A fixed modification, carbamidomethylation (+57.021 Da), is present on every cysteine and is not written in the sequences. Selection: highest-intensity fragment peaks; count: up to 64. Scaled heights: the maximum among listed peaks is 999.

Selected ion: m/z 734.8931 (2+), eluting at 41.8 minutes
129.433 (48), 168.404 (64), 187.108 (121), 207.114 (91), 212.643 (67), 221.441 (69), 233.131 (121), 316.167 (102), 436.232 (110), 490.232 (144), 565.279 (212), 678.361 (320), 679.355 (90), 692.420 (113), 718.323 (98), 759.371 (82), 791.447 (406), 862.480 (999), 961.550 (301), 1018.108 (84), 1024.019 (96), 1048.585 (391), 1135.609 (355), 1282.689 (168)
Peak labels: 436.23 [y3 +NFR], 565.28 [y4 +E], 678.36 [y5 +L], 791.45 [y6 +L], 862.48 [y7 +A], 961.55 [y8 +V], 1048.59 [y9 +S], 1135.61 [y10 +S], 1282.69 [y11 +F], 187.11 [b2 +VS], 316.17 [b3-18], 490.23 [b5-18]
Sequence: VSFSSVALLENFR (prob. 0.99)
Formula: C67H105N17O20; Calculated mass: 1467.7722 Da; Intensity explained: 78%; Bonds covered: 9 of 12; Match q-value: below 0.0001; Residues whose order the peaks leave open: V1-S2, N11-R13

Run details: The sample was obtained from Ferrimicrobium acidiphilum DSM 19497. Sample conditions: strain: DSM 19497; material: cells. The digest was prepared with trypsin. Acquisition details: instrument Orbitrap Fusion, fragmentation HCD.